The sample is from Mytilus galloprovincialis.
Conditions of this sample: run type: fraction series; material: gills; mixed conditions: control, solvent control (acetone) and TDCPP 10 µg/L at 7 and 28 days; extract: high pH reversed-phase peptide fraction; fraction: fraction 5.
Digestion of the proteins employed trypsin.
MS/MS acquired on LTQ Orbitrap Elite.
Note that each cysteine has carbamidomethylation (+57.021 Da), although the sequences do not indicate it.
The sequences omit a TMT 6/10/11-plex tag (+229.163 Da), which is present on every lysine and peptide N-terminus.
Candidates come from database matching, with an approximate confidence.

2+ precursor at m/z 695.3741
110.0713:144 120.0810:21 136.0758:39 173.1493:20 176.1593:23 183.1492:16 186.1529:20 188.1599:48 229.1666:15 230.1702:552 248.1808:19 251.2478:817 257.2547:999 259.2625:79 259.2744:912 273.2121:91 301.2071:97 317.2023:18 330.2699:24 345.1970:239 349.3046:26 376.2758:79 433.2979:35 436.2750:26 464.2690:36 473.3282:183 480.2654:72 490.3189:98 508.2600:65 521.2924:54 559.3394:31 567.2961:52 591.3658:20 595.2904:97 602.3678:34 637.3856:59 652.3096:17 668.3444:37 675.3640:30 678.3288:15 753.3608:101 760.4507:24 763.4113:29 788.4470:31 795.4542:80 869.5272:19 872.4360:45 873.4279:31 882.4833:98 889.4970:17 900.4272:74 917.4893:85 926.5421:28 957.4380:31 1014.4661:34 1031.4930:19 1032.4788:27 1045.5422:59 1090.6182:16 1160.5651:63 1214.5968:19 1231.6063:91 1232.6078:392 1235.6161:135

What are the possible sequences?
DYSTGFGGK (0.99)

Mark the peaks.
y1 376.2758
y2 433.2979
y3 490.3189
y4 637.3856
y6 795.4542
y7 882.4833
y8 1045.5422
b1 345.1970
b2 508.2600
b3 595.2904
b5 753.3608
b6 900.4272
b7 957.4380
b8 1014.4661
b4-18 678.3288
a1 317.2023
a2 480.2654
a3 567.2961
a6 872.4360
F immonium 120.0810
Y immonium 136.0758
tag ion 230.1702

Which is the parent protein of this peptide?
Cortactin (MGAL_10B060792, A0A8B6BP95), residues 251 to 259.

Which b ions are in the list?
b1, b2, b3, b5, b6, b7 and b8.